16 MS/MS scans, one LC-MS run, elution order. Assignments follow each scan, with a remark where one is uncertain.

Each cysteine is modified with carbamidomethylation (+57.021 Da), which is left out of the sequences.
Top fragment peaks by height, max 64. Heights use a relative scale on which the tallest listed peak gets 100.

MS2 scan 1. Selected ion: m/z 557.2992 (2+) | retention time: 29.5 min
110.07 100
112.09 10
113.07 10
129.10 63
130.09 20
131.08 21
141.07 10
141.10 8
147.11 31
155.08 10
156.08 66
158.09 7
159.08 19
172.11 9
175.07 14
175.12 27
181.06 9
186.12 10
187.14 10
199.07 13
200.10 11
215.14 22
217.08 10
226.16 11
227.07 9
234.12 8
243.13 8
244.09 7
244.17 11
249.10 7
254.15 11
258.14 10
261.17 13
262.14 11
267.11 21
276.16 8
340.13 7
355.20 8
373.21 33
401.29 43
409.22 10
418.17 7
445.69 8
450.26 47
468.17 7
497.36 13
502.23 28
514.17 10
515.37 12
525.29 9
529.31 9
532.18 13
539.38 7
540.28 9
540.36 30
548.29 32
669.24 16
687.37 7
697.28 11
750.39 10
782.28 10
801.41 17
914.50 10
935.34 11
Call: QALNEGKPEK (99%)
Order taken from the database: Q1-A2, E5-K7
Assignments: 147.11 y1 +K | 276.16 y2 +E | 373.21 y3 +P | 687.37 y6 +EGK | 801.41 y7 +N | 914.50 y8 +L | 200.10 b2 +QA | 129.10 y1-H2O | 130.09 y1-NH3 | 258.14 y2-H2O | 355.20 y3-H2O | 409.22 b4-H2O | 172.11 a2 | 548.29 prec-H2O++

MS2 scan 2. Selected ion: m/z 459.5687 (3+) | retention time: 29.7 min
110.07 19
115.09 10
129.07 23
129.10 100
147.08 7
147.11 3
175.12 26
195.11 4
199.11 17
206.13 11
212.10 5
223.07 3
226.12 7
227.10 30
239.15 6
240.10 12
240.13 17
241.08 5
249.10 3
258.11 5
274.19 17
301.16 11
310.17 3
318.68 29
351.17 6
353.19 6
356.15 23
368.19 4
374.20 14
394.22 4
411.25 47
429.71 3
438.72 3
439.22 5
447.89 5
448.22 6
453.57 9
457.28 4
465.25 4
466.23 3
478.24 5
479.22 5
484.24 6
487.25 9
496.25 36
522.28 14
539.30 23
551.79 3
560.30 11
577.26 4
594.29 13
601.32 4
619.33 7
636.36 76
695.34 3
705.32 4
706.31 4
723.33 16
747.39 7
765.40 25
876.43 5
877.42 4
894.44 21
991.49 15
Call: EQKPEEPQHVR (99%)
Order taken from the database: E1-Q2
Assignments: 175.12 y1 +R | 274.19 y2 +V | 411.25 y3 +H | 206.13 y3++ | 539.30 y4 +Q | 636.36 y5 +P | 318.68 y5++ | 765.40 y6 +E | 894.44 y7 +E | 991.49 y8 +P | 496.25 y8++ | 560.30 y9++ +K | 258.11 b2 +EQ | 394.22 y3-NH3 | 522.28 y4-NH3 | 619.33 y5-NH3 | 310.17 y5-NH3++ | 747.39 y6-H2O | 374.20 y6-H2O++ | 876.43 y7-H2O | 877.42 y7-NH3 | 438.72 y7-H2O++ | 487.25 y8-H2O++ | 551.79 y9-NH3++ | 240.10 b2-H2O | 241.08 b2-NH3 | 368.19 b3-H2O | 465.25 b4-H2O | 466.23 b4-NH3 | 594.29 b5-H2O | 723.33 b6-H2O | 453.57 prec-H2O+++ | 199.11 internal PE-CO | 226.12 internal PQ | 227.10 internal PE | 356.15 internal PEE | 484.24 internal KPEE | 110.07 H immonium

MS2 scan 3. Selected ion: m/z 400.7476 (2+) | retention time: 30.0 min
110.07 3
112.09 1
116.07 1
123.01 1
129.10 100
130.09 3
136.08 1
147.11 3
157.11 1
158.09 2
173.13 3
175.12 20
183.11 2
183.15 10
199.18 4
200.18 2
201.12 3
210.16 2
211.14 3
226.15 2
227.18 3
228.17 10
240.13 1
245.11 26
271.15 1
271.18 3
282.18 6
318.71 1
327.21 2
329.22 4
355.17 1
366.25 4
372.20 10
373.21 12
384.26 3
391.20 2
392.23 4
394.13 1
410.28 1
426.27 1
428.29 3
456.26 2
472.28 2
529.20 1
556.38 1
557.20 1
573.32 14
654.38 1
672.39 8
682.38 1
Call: KVTVPEK (98%)
Order taken from the database: P5-E6
Assignments: 147.11 y1 +K | 373.21 y3 +PE | 472.28 y4 +V | 573.32 y5 +T | 672.39 y6 +V | 228.17 b2 +KV | 329.22 b3 +T | 428.29 b4 +V | 654.38 b6 +PE | 129.10 y1-H2O | 130.09 y1-NH3 | 210.16 b2-H2O | 211.14 b2-NH3 | 410.28 b4-H2O | 200.18 a2 | 392.23 prec-NH3++

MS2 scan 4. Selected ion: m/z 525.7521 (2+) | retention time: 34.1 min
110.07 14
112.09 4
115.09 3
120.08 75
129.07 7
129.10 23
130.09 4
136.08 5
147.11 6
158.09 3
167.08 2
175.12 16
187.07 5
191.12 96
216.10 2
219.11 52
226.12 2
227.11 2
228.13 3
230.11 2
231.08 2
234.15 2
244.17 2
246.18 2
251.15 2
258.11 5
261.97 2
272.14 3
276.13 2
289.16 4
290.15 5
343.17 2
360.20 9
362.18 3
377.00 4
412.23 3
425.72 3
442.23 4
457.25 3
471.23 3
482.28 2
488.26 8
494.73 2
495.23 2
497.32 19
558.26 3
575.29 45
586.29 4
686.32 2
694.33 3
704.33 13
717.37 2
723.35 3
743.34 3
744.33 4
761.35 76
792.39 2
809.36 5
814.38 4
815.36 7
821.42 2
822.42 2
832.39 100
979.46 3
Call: AFAGESQANR (99%)
Order taken from the database: none
Assignments: 175.12 y1 +R | 289.16 y2 +N | 360.20 y3 +A | 488.26 y4 +Q | 575.29 y5 +S | 704.33 y6 +E | 761.35 y7 +G | 832.39 y8 +A | 979.46 y9 +F | 219.11 b2 +AF | 290.15 b3 +A | 158.09 y1-NH3 | 343.17 y3-NH3 | 471.23 y4-NH3 | 558.26 y5-NH3 | 686.32 y6-H2O | 743.34 y7-H2O | 814.38 y8-H2O | 815.36 y8-NH3 | 272.14 b3-H2O | 744.33 b8-H2O | 191.12 a2 | 129.07 internal AG | 187.07 internal GE | 216.10 internal SQ | 258.11 internal AGE | 276.13 internal FAG | 112.09 R-NH3 immonium | 120.08 F immonium

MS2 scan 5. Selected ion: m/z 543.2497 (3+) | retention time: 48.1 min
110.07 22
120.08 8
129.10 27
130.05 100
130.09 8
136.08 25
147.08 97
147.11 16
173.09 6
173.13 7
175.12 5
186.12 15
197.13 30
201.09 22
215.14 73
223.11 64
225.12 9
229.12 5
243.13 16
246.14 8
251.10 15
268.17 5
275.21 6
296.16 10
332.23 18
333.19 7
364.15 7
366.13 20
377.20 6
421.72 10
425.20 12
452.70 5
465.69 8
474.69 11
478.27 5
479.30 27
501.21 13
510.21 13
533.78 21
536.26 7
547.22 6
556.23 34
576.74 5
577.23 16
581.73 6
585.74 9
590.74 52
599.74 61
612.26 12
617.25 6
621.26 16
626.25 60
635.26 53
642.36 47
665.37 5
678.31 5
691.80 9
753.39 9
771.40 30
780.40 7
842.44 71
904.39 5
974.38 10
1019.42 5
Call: SYDLDHQDHSALVQ (99%)
Order taken from the database: S1-Y2, L4-D8
Assignments: 147.08 y1 +Q | 246.14 y2 +V | 251.10 b2 +SY | 366.13 b3 +D | 974.38 b8 | 556.23 b9++ +H | 599.74 b10++ +S | 635.26 b11++ +A | 691.80 b12++ +L | 130.05 y1-NH3 | 229.12 y2-NH3 | 547.22 b9-H2O++ | 590.74 b10-H2O++ | 626.25 b11-H2O++ | 223.11 a2 | 110.07 H immonium | 136.08 Y immonium

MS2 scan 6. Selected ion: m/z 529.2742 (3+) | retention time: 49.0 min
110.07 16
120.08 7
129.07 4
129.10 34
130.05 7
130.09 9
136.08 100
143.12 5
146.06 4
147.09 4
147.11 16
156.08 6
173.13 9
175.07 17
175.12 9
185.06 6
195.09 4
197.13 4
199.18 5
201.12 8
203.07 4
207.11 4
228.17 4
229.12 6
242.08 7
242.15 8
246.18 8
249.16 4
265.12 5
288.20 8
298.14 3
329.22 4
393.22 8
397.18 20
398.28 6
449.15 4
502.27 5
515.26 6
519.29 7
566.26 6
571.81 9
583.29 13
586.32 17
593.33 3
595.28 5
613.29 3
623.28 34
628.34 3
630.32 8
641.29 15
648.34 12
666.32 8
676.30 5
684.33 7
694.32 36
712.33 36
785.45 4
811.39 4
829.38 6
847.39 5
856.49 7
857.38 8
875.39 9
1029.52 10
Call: DSGALIDEAKPENVK (99%)
Order taken from the database: D1-S2, G3-L5, D7-E8, A9-K10, P11-N13
Assignments: 147.11 y1 +K | 246.18 y2 +V | 586.32 y5 +PEN | 785.45 y7 +AK | 1029.52 y9 +DE | 515.26 y9++ | 571.81 y10++ +I | 203.07 b2 +DS | 129.10 y1-H2O | 130.09 y1-NH3 | 228.17 y2-H2O | 185.06 b2-H2O | 242.08 b3-H2O | 175.07 a2

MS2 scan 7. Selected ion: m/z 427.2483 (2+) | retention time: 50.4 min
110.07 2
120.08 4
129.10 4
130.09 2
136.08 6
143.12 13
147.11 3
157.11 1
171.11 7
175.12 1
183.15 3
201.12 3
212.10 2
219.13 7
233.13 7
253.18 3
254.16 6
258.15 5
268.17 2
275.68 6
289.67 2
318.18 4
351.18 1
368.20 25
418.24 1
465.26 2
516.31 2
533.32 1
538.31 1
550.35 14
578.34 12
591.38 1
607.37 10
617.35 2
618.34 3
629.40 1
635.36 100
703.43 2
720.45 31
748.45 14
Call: RPNPLGLS (99%)
Order taken from the database: R1-P2
Assignments: 219.13 y2 +LS | 254.16 b2 +RP | 368.20 b3 +N | 465.26 b4 +P | 233.13 b4++ | 578.34 b5 +L | 289.67 b5++ | 635.36 b6 +G | 318.18 b6++ | 748.45 b7 +L | 201.12 y2-H2O | 258.15 y3-H2O | 351.18 b3-NH3 | 617.35 b6-H2O | 618.34 b6-NH3 | 550.35 a5 | 607.37 a6 | 720.45 a7 | 418.24 prec-H2O++ | 143.12 internal LG-CO | 171.11 internal LG | 212.10 internal PN | 268.17 internal PLG

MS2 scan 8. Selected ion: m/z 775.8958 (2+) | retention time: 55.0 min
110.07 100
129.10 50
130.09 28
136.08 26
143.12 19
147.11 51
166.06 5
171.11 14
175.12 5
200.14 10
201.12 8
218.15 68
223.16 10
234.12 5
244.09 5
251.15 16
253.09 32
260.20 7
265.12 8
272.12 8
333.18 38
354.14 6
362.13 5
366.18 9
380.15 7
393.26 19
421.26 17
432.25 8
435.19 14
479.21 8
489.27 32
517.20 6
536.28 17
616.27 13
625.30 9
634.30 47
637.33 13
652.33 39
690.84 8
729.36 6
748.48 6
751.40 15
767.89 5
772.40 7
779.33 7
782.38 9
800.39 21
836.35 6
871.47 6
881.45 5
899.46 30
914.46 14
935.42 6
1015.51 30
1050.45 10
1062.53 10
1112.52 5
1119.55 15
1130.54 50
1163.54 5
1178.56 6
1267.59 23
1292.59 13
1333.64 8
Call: GLLHDTYVYGVDAK (99%)
Order taken from the database: G1-L2
Assignments: 147.11 y1 +K | 218.15 y2 +A | 333.18 y3 +D | 432.25 y4 +V | 489.27 y5 +G | 652.33 y6 +Y | 751.40 y7 +V | 914.46 y8 +Y | 1015.51 y9 +T | 1130.54 y10 +D | 1267.59 y11 +H | 634.30 y11++ | 690.84 y12++ +L | 171.11 b2 +GL | 421.26 b4 +LH | 536.28 b5 +D | 637.33 b6 +T | 800.39 b7 +Y | 899.46 b8 +V | 1062.53 b9 +Y | 1119.55 b10 +G | 1333.64 b12 +VD | 129.10 y1-H2O | 130.09 y1-NH3 | 200.14 y2-H2O | 201.12 y2-NH3 | 1112.52 y10-H2O | 625.30 y11-H2O++ | 782.38 b7-H2O | 881.45 b8-H2O | 143.12 a2 | 393.26 a4 | 772.40 a7 | 871.47 a8 | 223.16 internal LH-CO | 251.15 internal LH | 253.09 internal HD | 265.12 internal TY | 272.12 internal GVD | 354.14 internal HDT | 362.13 internal DTY-H2O | 366.18 internal LHD | 380.15 internal DTY | 435.19 internal YGVD | 479.21 internal DTYV | 517.20 internal HDTY | 110.07 H immonium | 136.08 Y immonium

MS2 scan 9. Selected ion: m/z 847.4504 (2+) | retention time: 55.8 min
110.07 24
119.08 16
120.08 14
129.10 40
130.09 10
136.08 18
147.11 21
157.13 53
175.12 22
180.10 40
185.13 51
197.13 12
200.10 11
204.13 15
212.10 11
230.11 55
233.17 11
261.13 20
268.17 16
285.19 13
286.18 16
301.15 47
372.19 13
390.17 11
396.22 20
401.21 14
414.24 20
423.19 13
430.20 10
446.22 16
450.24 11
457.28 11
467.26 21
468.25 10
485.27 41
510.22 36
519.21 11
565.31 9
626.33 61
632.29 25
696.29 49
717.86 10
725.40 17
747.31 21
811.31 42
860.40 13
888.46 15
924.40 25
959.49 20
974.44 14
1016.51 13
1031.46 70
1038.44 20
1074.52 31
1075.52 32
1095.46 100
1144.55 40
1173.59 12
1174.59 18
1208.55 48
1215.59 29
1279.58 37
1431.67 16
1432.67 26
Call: unknown

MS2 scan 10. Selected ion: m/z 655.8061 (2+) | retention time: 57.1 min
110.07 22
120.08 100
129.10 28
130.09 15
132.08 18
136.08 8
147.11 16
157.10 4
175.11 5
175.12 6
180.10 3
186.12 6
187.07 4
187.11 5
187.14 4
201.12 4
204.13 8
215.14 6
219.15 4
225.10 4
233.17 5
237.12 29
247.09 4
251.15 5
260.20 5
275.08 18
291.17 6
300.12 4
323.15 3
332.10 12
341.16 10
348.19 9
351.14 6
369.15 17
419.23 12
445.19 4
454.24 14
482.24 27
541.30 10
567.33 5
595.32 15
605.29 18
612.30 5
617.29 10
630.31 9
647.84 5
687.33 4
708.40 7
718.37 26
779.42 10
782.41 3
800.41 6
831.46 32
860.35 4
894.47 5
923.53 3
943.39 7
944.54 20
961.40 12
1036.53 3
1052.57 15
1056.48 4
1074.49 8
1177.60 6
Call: NCGLGKDDTLFA (95%)
Order taken from the database: N1-C2, G5-K6, F11-A12
Assignments: 237.12 y2 +FA | 1036.53 y10 | 275.08 b2 +NC | 332.10 b3 +G | 445.19 b4 +L | 630.31 b6 +GK | 860.35 b8 +DD | 961.40 b9 +T | 1074.49 b10 +L | 612.30 b6-H2O | 943.39 b9-H2O | 1056.48 b10-H2O | 247.09 a2 | 120.08 F immonium

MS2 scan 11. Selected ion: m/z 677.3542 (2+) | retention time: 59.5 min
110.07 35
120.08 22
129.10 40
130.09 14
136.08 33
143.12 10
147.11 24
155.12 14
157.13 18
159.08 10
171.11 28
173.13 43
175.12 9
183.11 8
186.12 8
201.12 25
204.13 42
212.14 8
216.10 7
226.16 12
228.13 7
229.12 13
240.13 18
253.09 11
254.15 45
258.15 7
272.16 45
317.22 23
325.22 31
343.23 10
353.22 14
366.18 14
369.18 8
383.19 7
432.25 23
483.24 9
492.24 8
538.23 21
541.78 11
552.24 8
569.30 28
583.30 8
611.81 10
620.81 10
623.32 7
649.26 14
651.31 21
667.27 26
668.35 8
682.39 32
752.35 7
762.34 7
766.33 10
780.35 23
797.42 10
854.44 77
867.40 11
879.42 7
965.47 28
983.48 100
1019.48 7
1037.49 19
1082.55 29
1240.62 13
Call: LGTVEGDLHDIGK (65%); else LGTVEGDIHDIGK (25%); else IGTVEGDLHDIGK (10%)
These differ only by I and L, which have the same mass.
Assignments (top candidate): 147.11 y1 +K | 204.13 y2 +G | 317.22 y3 +I | 432.25 y4 +D | 569.30 y5 +H | 682.39 y6 +L | 797.42 y7 +D | 854.44 y8 +G | 983.48 y9 +E | 492.24 y9++ | 1082.55 y10 +V | 541.78 y10++ | 1240.62 y12 +GT | 620.81 y12++ | 171.11 b2 +LG | 272.16 b3 +T | 1037.49 b10 | 129.10 y1-H2O | 130.09 y1-NH3 | 186.12 y2-H2O | 965.47 y9-H2O | 483.24 y9-H2O++ | 583.30 y11-H2O++ | 611.81 y12-H2O++ | 254.15 b3-H2O | 353.22 b4-H2O | 1019.48 b10-H2O | 143.12 a2 | 668.35 prec-H2O++ | 159.08 internal GT | 173.13 internal TV-CO | 183.11 internal TV-H2O | 201.12 internal TV | 229.12 internal VE | 240.13 internal GTV-H2O | 253.09 internal HD | 258.15 internal GTV | 366.18 internal DLH | 110.07 H immonium

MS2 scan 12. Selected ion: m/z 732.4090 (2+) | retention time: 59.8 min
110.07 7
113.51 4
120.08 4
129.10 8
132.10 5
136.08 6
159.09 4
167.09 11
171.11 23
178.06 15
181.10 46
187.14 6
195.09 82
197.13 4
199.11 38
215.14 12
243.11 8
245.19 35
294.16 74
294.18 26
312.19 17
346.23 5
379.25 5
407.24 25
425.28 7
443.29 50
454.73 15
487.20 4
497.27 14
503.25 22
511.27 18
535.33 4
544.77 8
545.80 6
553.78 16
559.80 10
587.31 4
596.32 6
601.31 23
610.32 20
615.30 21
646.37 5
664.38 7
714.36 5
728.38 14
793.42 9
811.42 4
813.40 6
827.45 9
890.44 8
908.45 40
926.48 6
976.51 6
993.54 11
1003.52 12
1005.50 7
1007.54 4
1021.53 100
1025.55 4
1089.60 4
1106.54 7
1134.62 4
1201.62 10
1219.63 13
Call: GHVIKEEDIPTLL (99%)
Order taken from the database: G1-H2
Assignments: 132.10 y1 +L | 245.19 y2 +L | 346.23 y3 +T | 443.29 y4 +P | 195.09 b2 +GH | 294.16 b3 +V | 407.24 b4 +I | 535.33 b5 +K | 664.38 b6 +E | 793.42 b7 +E | 908.45 b8 +D | 454.73 b8++ | 1021.53 b9 +I | 511.27 b9++ | 559.80 b10++ +P | 1219.63 b11 +T | 610.32 b11++ | 425.28 y4-H2O | 646.37 b6-H2O | 890.44 b8-H2O | 1003.52 b9-H2O | 1201.62 b11-H2O | 601.31 b11-H2O++ | 167.09 a2 | 379.25 a4 | 993.54 a9 | 171.11 internal PT-CO | 181.10 internal PT-H2O | 187.14 internal TL-CO | 197.13 internal TL-H2O | 199.11 internal PT | 215.14 internal TL | 294.18 internal IPT-H2O | 312.19 internal IPT | 487.20 internal EEDI | 110.07 H immonium

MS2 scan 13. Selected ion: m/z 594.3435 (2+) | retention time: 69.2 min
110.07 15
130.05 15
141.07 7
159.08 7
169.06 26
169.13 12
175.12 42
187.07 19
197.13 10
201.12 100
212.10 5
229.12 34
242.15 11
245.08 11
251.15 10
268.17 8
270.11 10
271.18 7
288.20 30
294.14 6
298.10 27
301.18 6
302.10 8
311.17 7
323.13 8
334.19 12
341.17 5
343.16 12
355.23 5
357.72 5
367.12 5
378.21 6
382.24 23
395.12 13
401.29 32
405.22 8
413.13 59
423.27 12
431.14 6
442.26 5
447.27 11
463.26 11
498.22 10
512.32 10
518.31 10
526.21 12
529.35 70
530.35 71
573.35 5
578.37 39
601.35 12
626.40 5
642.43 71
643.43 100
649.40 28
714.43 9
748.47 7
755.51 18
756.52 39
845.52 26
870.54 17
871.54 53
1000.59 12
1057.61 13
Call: DINPVAPVHIL (50%); else DINPVAPVHLL (50%)
These differ only by I and L, which have the same mass.
Assignments (top candidate): 382.24 y3 +HIL | 578.37 y5 +PV | 649.40 y6 +A | 748.47 y7 +V | 845.52 y8 +P | 423.27 y8++ | 229.12 b2 +DI | 343.16 b3 +N | 201.12 a2 | 268.17 internal PVA | 311.17 internal NPV | 334.19 internal PVH | 405.22 internal APVH | 447.27 internal PVHI | 601.35 internal PVAPVH | 110.07 H immonium

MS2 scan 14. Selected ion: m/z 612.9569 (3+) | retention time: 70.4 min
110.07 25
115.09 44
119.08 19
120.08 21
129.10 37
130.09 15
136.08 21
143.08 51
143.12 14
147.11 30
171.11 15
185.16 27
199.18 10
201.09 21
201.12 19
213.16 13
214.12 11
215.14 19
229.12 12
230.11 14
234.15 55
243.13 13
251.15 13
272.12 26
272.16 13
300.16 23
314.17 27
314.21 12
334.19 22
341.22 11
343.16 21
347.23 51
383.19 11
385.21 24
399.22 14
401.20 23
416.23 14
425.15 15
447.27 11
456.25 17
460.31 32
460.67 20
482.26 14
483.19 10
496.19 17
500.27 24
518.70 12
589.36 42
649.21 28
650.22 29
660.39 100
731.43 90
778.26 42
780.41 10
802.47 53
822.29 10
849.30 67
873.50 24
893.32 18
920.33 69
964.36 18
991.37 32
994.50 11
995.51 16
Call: LVNTPDEAAAAAAEILSK, carrying an iron(III) ion in place of three protons (+52.911 Da) at an undetermined site (90%)
Assignments: 147.11 y1 +K | 234.15 y2 +S | 347.23 y3 +L | 460.31 y4 +I | 589.36 y5 +E | 660.39 y6 +A | 731.43 y7 +A | 802.47 y8 +A | 873.50 y9 +A | 213.16 b2 +LV | 822.29 b7 | 893.32 b8 +A | 964.36 b9 +A | 129.10 y1-H2O | 130.09 y1-NH3 | 185.16 a2 | 214.12 internal AAA | 272.12 internal EAA | 314.17 internal AEI | 314.21 internal ILS | 343.16 internal EAAA | 385.21 internal AAEI

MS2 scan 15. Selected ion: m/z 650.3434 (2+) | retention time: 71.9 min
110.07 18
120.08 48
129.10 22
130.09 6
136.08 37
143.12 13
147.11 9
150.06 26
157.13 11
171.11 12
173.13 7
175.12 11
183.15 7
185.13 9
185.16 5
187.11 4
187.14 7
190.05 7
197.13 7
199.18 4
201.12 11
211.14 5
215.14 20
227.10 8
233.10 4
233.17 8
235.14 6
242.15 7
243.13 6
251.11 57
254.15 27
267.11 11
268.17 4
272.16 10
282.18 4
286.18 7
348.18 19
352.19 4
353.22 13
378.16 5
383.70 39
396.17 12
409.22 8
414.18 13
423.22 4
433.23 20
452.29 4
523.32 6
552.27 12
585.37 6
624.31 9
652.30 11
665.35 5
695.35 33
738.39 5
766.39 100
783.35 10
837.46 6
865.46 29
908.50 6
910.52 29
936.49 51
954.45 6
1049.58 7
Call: HEFPLAAVAITM (99%)
Order taken from the database: H1-E2, P4-L5
Assignments: 150.06 y1 +M | 251.11 y2 +T | 267.11 b2 +HE | 414.18 b3 +F | 624.31 b5 +PL | 695.35 b6 +A | 348.18 b6++ | 766.39 b7 +A | 383.70 b7++ | 865.46 b8 +V | 433.23 b8++ | 936.49 b9 +A | 1049.58 b10 +I | 233.10 y2-H2O | 396.17 b3-H2O | 738.39 a7 | 837.46 a8 | 908.50 a9 | 143.12 internal AV-CO | 157.13 internal LA-CO | 171.11 internal AV | 183.15 internal PL-CO | 185.13 internal LA | 187.14 internal IT-CO | 197.13 internal IT-H2O | 211.14 internal PL | 215.14 internal IT | 242.15 internal AAV | 268.17 internal AIT-H2O | 282.18 internal PLA | 286.18 internal AIT | 353.22 internal PLAA | 452.29 internal PLAAV | 523.32 internal PLAAVA | 110.07 H immonium | 120.08 F immonium

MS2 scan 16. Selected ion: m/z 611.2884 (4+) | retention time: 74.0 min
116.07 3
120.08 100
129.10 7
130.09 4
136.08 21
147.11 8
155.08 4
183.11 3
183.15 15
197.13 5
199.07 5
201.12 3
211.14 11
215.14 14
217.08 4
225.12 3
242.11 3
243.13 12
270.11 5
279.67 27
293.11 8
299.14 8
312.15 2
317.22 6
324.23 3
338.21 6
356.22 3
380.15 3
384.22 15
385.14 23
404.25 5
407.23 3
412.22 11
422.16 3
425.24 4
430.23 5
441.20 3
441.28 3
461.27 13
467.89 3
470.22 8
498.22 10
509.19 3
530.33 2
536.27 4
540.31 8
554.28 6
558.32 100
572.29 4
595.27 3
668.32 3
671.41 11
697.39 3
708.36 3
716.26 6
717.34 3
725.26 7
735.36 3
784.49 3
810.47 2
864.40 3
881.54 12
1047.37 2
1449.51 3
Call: ELLSEYEFPGDDIPIIPGSGLK with an iron(III) ion in place of three protons (+52.911 Da); the site is not settled (90%)
Assignments: 147.11 y1 +K | 317.22 y3 +GL | 404.25 y4 +S | 461.27 y5 +G | 558.32 y6 +P | 279.67 y6++ | 671.41 y7 +I | 784.49 y8 +I | 881.54 y9 +P | 441.28 y9++ | 243.13 b2 +EL | 356.22 b3 +L | 572.29 b5 +SE | 735.36 b6 +Y | 129.10 y1-H2O | 130.09 y1-NH3 | 540.31 y6-H2O | 225.12 b2-H2O | 338.21 b3-H2O | 425.24 b4-H2O | 554.28 b5-H2O | 717.34 b6-H2O | 215.14 a2 | 155.08 internal PG | 183.11 internal LS-H2O | 183.15 internal IP-CO | 199.07 internal SE-H2O | 201.12 internal LS | 211.14 internal IP | 217.08 internal SE | 242.11 internal PGS | 270.11 internal PGD | 293.11 internal EY | 299.14 internal PGSG | 324.23 internal IPI | 380.15 internal SEY | 385.14 internal PGDD | 412.22 internal PGSGL | 441.20 internal DDIP | 498.22 internal PGDDI | 595.27 internal PGDDIP | 120.08 F immonium | 136.08 Y immonium

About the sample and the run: Digestion of the proteins employed trypsin. Instrument and fragmentation method: Orbitrap Exploris 480, HCD.